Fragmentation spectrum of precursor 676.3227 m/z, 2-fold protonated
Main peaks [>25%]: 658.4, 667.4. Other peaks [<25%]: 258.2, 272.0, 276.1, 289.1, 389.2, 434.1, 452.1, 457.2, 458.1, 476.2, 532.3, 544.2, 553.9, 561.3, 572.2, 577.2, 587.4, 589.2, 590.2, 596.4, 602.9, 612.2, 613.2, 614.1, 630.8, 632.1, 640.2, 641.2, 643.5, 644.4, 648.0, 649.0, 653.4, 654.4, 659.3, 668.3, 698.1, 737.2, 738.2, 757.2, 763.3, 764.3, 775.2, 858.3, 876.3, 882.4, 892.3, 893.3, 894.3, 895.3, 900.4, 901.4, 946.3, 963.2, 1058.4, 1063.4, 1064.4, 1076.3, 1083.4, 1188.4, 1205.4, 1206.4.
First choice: C(cam)QYHSVTSLEK [fairly confident, 90%]
Mods: carbamidomethylation on C1; Molecular formula: C57H90N16O20S; Monoisotopic mass: 1350.6238 Da; Error: +5.2 ppm; Matched intensity: 70%; Bonds covered: 9 of 10; Order taken from the database: S5-V6
Ions assigned:
y(2) 276.1
y(3) 389.2
y(4) 476.2
y(5) 577.2
y(7) 763.3
y(8) 900.4
y(9) 1063.4
y(9)^2 532.3
y(10)^2 596.4
b(2) 289.1
b(3) 452.1
b(4) 589.2
b(6) 775.2
b(7) 876.3
b(9) 1076.3
b(10) 1205.4
y(6)-H2O 658.4
y(8)-H2O 882.4
b(2)-NH3 272.0
b(4)-NH3 572.2
b(6)-H2O 757.2
b(7)-H2O 858.3
b(8)-NH3 946.3
b(9)-H2O 1058.4
b(10)-NH3 1188.4
prec-H2O^2 667.4
b(4) iso1 590.2
y(7) iso1 764.3
y(8) iso1 901.4
y(9) iso1 1064.4
b(10) iso1 1206.4

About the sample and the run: Spectra were recorded on Orbitrap Fusion ETD using CID fragmentation. Expect fragment mass errors of up to 0.5 m/z. Origin: chemical peptide synthesis.